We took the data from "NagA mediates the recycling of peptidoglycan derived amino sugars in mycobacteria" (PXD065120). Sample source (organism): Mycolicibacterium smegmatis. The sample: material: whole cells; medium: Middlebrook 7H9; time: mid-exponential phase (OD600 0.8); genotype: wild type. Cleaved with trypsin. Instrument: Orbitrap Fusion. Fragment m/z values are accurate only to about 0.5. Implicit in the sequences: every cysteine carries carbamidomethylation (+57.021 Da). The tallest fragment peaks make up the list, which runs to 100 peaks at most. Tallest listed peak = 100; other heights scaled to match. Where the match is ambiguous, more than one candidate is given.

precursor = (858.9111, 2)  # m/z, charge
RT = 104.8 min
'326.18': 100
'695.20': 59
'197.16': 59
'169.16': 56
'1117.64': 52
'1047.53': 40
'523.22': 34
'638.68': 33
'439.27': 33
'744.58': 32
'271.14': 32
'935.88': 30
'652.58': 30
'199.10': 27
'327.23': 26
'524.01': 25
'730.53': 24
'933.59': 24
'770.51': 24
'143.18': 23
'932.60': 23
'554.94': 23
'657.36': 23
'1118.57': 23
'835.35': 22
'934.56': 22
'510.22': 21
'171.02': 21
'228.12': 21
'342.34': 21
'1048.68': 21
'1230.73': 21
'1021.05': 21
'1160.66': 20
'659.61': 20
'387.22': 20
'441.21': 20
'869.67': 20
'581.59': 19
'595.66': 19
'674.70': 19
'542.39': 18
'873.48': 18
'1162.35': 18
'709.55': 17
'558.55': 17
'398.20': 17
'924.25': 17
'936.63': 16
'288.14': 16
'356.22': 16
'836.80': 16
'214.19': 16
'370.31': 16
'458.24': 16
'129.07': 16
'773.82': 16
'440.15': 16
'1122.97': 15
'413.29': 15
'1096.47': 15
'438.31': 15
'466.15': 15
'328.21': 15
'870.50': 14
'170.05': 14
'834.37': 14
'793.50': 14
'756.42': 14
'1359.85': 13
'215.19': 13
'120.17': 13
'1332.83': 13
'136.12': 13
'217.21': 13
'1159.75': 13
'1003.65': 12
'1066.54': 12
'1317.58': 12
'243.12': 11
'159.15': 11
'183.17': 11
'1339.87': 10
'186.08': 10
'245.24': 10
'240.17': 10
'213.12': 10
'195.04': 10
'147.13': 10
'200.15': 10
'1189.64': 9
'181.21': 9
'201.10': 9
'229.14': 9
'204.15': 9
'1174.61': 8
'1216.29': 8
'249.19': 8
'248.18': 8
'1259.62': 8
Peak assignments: y1+ (147.13); y2+ (248.18); y4+ (542.39); y5+ (657.36); y6+ (770.51); y8++ (523.22); y9+ (1160.66); y10+ (1259.62); y12++ (730.53); y13++ (773.82); b2+ (171.02); b4+ (387.22); b5+ (458.24); y1-H2O+ (129.07); b3-H2O+ (240.17); a2+ (143.18); imm(F) (120.17)
Leading candidate: AVSEAVDQFIDM[Oxidation]FTK [0.90]
Precursor error: +0.0 ppm; Matched intensity: 15%; Bond coverage: 11 of 14